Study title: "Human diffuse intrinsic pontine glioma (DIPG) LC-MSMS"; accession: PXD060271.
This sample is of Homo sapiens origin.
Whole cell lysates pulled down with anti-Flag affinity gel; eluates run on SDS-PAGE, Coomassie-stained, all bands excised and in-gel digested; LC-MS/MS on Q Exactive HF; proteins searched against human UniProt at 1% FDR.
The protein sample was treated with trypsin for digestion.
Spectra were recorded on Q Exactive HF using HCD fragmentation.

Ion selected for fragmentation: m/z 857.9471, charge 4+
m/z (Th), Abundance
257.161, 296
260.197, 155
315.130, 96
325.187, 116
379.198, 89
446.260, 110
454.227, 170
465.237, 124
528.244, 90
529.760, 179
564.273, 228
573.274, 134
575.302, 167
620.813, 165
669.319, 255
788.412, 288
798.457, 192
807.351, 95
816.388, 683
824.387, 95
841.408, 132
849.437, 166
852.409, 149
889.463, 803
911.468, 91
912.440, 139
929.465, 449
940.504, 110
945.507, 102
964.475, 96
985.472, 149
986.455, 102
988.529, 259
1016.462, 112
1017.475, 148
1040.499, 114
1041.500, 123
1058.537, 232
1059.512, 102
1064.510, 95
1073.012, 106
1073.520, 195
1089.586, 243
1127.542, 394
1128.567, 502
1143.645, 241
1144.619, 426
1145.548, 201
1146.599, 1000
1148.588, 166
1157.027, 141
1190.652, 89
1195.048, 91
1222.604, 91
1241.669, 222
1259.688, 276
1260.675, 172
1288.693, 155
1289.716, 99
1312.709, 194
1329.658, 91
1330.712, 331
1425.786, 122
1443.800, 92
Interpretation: NPIESQFLESLADNLNAEIALGTVTNVEEAVK 0.99
PTMs: none; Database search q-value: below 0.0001; Protein's organism: Homo sapiens; Observed mass: 3427.759 Da
Annotated peaks: 315.130 is internal-NAE; 325.187 is b3; 446.260 is y4; 454.227 is b4; 575.302 is y5; 669.319 is b6; 788.412 is y7; 816.388 is b7; 889.463 is y8; 911.468 is b8-H2O; 912.440 is b8-NH3; 929.465 is b8; 988.529 is y9; 1040.499 is b9-H2O; 1041.500 is b9-NH3; 1089.586 is y10; 1127.542 is b10-H2O; 1128.567 is y11-H2O; 1145.548 is b10; 1146.599 is y11; 1241.669 is y12-H2O; 1259.688 is y12; 1312.709 is y13-H2O; 1329.658 is b12; 1330.712 is y13; 1425.786 is y14-H2O; 1443.800 is y14